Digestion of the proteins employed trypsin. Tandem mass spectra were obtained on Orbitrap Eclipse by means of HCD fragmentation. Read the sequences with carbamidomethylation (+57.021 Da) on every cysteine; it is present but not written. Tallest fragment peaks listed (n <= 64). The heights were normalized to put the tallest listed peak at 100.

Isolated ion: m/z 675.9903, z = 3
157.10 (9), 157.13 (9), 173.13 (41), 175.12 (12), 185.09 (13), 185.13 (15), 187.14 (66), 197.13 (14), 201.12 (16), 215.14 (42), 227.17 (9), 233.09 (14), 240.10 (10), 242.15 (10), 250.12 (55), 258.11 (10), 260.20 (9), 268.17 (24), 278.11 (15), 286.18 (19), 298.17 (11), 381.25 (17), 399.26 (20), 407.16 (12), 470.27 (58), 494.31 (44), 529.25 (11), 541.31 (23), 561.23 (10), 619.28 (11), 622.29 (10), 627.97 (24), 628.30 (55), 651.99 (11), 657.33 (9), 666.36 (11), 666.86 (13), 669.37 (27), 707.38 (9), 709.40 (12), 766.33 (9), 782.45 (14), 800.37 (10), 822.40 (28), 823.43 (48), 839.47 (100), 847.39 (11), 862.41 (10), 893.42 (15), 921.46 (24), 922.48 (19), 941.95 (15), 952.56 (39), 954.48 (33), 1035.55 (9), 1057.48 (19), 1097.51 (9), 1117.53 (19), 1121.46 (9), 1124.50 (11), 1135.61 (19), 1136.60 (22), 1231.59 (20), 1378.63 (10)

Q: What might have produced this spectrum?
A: NYEQLFNYMNSQPHLK 0.90

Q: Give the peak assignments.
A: 250.12 [a2], 260.20 [y2], 278.11 [b2], 407.16 [b3], 494.31 [y4], 709.40 [y6], 823.43 [y7], 954.48 [y8], 1231.59 [y10]